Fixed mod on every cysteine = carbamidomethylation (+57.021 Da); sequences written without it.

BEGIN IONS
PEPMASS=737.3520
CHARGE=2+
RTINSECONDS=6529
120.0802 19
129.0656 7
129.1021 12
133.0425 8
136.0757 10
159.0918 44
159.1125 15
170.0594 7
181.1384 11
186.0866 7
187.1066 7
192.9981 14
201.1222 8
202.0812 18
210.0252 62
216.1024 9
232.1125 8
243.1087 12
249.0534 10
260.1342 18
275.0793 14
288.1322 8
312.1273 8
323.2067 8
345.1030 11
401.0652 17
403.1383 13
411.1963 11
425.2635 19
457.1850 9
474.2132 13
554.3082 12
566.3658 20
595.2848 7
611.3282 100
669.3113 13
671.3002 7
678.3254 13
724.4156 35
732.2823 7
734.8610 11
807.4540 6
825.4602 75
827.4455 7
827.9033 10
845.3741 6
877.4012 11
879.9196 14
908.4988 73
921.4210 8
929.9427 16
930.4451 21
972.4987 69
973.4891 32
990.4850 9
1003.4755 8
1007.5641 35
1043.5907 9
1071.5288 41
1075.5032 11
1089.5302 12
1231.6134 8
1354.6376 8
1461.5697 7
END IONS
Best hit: AGGGCVM(+15.99)TIGEMLR(+6.02) - 99%
Modifications: oxidation on M7 and a heavy SILAC label on R14
Molecular formula: C52[13C]6H102N18O20S3
Theoretical neutral mass: 1472.6881 Da
Precursor error: +0.9 ppm
Protein: Pre-mRNA-splicing factor 38B (PRPF38B, Q5VTL8)
Protein positions: 192-205
Organism: Homo sapiens
Residues whose order the peaks leave open: A1-G2, M12-L13
Fragment assignments: 129.0656 is b(2), 133.0425 is imm. C(cam), 181.1384 is y(1), 186.0866 is b(3), 243.1087 is b(4), 275.0793 is GGC internal, 403.1383 is b(5), 425.2635 is y(3), 554.3082 is y(4), 611.3282 is y(5), 724.4156 is y(6), 732.2823 is b(8)-H2O, 807.4540 is y(7)-H2O, 825.4602 is y(7), 845.3741 is b(9)-H2O, 908.4988 is y(8)-CH4SO, 972.4987 is y(8), 1007.5641 is y(9)-CH4SO, 1231.6134 is y(10)

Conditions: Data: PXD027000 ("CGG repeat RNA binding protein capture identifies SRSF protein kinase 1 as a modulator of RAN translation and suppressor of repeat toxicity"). The sample is from Homo sapiens. Recorded for this sample: strain: HEK293T; material: cells; extract: FLAG pull-down of PP7-tagged RNA. Proteins were digested with trypsin. Instrument and fragmentation method: Orbitrap Fusion, HCD.